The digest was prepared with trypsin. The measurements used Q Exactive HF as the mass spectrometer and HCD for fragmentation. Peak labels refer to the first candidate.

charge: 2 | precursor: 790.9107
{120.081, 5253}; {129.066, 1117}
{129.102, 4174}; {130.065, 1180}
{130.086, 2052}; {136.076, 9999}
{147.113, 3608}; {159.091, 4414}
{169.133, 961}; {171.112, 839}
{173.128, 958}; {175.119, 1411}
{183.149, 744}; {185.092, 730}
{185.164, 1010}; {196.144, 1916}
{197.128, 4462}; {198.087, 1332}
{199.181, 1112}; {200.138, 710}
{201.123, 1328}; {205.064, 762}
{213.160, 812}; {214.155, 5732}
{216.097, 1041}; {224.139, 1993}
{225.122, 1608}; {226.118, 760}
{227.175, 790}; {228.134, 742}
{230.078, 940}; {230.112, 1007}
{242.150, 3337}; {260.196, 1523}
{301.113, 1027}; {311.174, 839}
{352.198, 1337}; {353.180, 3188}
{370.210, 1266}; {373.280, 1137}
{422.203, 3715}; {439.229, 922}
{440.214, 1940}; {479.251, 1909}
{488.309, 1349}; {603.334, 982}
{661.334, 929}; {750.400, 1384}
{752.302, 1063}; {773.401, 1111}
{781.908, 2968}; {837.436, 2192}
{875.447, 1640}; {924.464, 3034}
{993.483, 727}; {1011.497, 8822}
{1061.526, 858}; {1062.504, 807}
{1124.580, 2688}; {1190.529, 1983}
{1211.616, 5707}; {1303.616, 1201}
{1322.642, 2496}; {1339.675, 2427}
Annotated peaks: y1 at 147.113, y2 at 260.196, y3 at 373.280, y4 at 488.309, y5 at 603.334, y6 at 750.400, y7 at 837.436, y8 at 924.464, y9 at 1011.497, y10 at 1124.580, y11 at 1211.616, y12 at 1339.675, b2 at 242.150, b3 at 370.210, y1-H2O at 129.102, y1-NH3 at 130.086, y9-H2O at 993.483, y12-NH3 at 1322.642, y12-H2O^2 at 661.334, b2-H2O at 224.139, b2-NH3 at 225.122, b3-H2O at 352.198, b3-NH3 at 353.180, b4-H2O at 439.229, b4-NH3 at 440.214, b11-H2O at 1190.529, b12-H2O at 1303.616, a2 at 214.155, precursor-H2O^2 at 781.908, SI-CO internal at 173.128, QS-H2O internal at 198.087, LI-CO internal at 199.181, SI internal at 201.123, QS internal at 216.097, LI internal at 227.175, immonium F at 120.081
Peptide: QLQSISSSFDDLIK, 50%; QLQSLSSSFDDLIK, 50%